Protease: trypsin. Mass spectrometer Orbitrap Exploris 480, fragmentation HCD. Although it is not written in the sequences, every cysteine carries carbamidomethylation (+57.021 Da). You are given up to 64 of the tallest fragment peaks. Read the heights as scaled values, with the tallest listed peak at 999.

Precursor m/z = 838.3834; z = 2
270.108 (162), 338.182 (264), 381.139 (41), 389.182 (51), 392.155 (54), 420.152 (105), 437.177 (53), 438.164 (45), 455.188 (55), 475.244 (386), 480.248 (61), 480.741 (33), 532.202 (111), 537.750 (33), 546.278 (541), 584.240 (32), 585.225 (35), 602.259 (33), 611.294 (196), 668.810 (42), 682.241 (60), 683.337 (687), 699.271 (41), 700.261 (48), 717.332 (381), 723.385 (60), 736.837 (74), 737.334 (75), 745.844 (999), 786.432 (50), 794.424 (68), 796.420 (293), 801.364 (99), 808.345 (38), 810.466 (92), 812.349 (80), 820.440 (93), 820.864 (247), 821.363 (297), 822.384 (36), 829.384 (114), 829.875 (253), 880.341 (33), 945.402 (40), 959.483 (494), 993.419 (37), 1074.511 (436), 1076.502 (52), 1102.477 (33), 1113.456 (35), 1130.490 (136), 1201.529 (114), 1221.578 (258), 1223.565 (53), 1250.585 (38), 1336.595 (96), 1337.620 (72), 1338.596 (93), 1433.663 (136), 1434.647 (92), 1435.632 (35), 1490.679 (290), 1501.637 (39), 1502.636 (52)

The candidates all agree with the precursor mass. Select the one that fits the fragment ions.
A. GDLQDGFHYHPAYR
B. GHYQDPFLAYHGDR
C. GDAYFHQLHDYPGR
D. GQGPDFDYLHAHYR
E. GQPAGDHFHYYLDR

D, which is GQGPDFDYLHAHYR. How many b and y ions match? 3 for A, 1 for B, 1 for C, 24 for D and 3 for E.

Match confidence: 99%
Identified fragments: 270.108 = int. GPD | 338.182 = y(2) | 437.177 = b(5)-H2O | 438.164 = b(5)-NH3 | 455.188 = b(5) | 475.244 = y(3) | 480.248 = y(7)++ | 546.278 = y(4) | 584.240 = b(6)-H2O | 585.225 = b(6)-NH3 | 602.259 = b(6) | 611.294 = y(9)++ | 668.810 = y(10)++ | 683.337 = y(5) | 699.271 = b(7)-H2O | 700.261 = b(7)-NH3 | 717.332 = y(11)++ | 736.837 = y(12)-H2O++ | 737.334 = y(12)-NH3++ | 745.844 = y(12)++ | 796.420 = y(6) | 801.364 = y(13)-NH3++ | 829.384 = prec-H2O++ | 829.875 = prec-NH3++ | 880.341 = b(8) | 959.483 = y(7) | 993.419 = b(9) | 1074.511 = y(8) | 1113.456 = b(10)-NH3 | 1130.490 = b(10) | 1201.529 = b(11) | 1221.578 = y(9) | 1336.595 = y(10) | 1338.596 = b(12) | 1433.663 = y(11) | 1490.679 = y(12) | 1501.637 = b(13) | 1502.636 = b(13) iso1